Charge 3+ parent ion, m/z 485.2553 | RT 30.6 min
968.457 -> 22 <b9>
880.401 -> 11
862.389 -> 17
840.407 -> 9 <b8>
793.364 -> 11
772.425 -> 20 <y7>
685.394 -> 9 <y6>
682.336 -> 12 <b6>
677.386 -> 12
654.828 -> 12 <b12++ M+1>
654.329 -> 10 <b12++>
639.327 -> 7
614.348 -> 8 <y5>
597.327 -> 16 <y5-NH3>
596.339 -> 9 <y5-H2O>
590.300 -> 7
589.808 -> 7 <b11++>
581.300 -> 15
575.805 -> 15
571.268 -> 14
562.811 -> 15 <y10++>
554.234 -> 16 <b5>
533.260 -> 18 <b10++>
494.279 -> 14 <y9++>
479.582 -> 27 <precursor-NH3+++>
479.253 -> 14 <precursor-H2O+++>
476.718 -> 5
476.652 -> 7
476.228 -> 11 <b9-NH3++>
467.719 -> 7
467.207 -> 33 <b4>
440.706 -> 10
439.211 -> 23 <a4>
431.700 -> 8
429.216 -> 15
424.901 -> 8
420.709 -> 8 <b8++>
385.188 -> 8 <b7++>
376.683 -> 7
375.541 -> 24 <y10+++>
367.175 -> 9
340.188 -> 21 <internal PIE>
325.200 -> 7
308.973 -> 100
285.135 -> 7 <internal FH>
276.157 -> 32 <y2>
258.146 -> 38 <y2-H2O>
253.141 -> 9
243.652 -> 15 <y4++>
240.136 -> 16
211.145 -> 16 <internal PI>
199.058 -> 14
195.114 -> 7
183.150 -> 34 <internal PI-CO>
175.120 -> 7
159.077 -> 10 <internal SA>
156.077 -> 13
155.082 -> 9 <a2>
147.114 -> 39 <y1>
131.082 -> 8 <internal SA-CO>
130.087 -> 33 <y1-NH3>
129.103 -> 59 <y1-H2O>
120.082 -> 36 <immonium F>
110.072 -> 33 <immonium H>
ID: [-17.0265]-QAFHSKSAQPIEK
Confidence: very strong
Runners-up: none in contention
Modifications: cyclisation to pyroglutamate on the N-terminus
Precursor mass error: +5.5 ppm
Share of listed intensity explained: 67%
Backbone bonds with an ion: 10 of 12
Source protein: Cyclin-dependent kinase 6 (CDK6, Q00534)
Taxon: Homo sapiens
Neutral mass: 1452.744 Da
Order not fixed by the main ion series: Q1-F3

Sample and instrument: organism=Homo sapiens. Proteolysis: trypsin. MS2 fragmentation method: HCD.